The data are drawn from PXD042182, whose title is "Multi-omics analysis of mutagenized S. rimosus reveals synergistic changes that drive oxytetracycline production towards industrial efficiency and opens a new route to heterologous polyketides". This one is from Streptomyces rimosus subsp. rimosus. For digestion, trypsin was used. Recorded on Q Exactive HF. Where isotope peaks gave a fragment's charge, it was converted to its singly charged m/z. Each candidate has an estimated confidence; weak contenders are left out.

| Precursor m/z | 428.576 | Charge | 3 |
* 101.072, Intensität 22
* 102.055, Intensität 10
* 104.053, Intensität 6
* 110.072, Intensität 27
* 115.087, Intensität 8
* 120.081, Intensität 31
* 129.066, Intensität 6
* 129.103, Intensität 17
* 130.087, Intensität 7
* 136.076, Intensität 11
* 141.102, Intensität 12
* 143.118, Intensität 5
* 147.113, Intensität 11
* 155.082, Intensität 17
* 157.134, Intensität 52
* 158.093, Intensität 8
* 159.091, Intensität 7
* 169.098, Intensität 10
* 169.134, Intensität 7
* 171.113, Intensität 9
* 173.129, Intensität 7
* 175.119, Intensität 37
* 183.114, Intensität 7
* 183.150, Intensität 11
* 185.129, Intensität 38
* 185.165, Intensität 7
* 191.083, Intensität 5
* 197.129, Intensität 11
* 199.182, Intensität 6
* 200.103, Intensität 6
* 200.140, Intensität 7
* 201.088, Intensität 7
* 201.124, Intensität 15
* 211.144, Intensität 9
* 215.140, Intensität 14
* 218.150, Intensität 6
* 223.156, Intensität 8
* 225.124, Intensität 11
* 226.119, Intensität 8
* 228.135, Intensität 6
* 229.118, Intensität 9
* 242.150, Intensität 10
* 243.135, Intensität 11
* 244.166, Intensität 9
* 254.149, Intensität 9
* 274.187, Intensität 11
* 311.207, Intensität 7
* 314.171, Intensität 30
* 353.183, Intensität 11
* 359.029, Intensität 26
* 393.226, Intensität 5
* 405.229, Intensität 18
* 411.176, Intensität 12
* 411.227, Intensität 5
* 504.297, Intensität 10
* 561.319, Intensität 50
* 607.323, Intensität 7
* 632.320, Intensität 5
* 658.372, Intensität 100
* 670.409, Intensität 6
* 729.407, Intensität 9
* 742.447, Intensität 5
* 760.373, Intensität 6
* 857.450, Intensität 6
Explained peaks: 101.072 (immonium Q), 102.055 (immonium E), 104.053 (immonium M), 141.102 (int(AP-CO)), 155.082 (int(PG)), 157.134 (a2), 158.093 (y1-NH3), 169.098 (int(AP)), 175.119 (y1), 185.129 (b2), 200.103 (int(QA)), 215.140 (int(LE-CO)), 225.124 (int(LE-H2O)), 226.119 (int(APG)), 242.150 (int(LQ)), 243.135 (int(LE)), 254.149 (int(PGV)), 274.187 (y2), 314.171 (b3), 405.229 (y3), 504.297 (y4), 561.319 (y5), 658.372 (y6), 729.407 (y7)
Rank 1: ALELQAPGVMVR
Match confidence: very strong, 99%
Other possibilities: none close
Modified residues: none | Elemental formula: C56H98N16O16S | Cleavages seen: 9 of 11 | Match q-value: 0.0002 | Protein's organism: Streptomyces rimosus | Measured neutral mass: 1282.706 Da | Order not fixed by the main ion series: A1-L2, L4-Q5